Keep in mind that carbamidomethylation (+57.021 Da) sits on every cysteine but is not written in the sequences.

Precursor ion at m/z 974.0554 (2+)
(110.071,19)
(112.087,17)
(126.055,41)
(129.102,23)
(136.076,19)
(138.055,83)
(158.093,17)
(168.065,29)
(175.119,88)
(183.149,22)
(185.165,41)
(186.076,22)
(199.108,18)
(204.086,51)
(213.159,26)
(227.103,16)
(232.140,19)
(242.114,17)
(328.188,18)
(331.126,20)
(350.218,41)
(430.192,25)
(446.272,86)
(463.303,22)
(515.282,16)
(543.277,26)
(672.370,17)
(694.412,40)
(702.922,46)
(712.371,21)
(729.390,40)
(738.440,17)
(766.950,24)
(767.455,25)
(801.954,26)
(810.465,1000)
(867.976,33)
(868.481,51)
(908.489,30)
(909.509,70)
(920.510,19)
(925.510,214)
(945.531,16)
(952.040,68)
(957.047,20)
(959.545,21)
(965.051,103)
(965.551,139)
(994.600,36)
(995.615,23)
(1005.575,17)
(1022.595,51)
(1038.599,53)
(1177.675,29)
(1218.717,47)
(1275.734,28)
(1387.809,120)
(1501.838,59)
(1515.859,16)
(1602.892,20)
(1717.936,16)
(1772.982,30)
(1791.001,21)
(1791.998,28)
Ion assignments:
y1+ 175.119
y2+ 232.140
y4+ 446.272
y6+ 672.370
y7+ 729.390
y9+ 925.510
y10+ 1038.599
y13++ 702.922
y14++ 738.440
y15++ 766.950
y16++ 810.465
y17++ 867.976
b2+ 213.159
b3+ 328.188
b6+ 543.277
b9+ 909.509
b10+ 1022.595
b12+ 1218.717
b13+ 1275.734
b15+ 1501.838
b16+ 1602.892
b16++ 801.954
b18+ 1772.982
y1-NH3+ 158.093
y7-NH3+ 712.371
y9-NH3+ 908.489
y11-NH3+ 1177.675
y13-NH3+ 1387.809
y13-NH3++ 694.412
y15-NH3+ 1515.859
y17-NH3+ 1717.936
b10-NH3+ 1005.575
a2+ 185.165
a6+ 515.282
a10+ 994.600
precursor-H2O++ 965.051
precursor-NH3++ 965.551
int. PE-CO 199.108
int. PE 227.103
int. DSGA 331.126
Imm-R-NH3 112.087
y15++ M+1 767.455
y17++ M+1 868.481
Candidate: VLDSGAPIRIPVGPETLGR
Conf.: 99%
Also possible: n/a
Formula: C86H147N25O26
Error: +0.7 ppm
Bonds covered: 13 of 18
Organism: Bos taurus
Measured neutral mass: 1946.096 Da
Order not shown by the fragments: V1-L2, P7-R9, P11-V12, P14-E15

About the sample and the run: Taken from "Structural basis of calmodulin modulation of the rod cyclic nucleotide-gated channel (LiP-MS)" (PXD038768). This one is from Bos taurus. Conditions of this sample: material: rod outer segment membranes. The proteins were cleaved with trypsin. Note that the data were acquired on Orbitrap Exploris 480 with HCD fragmentation.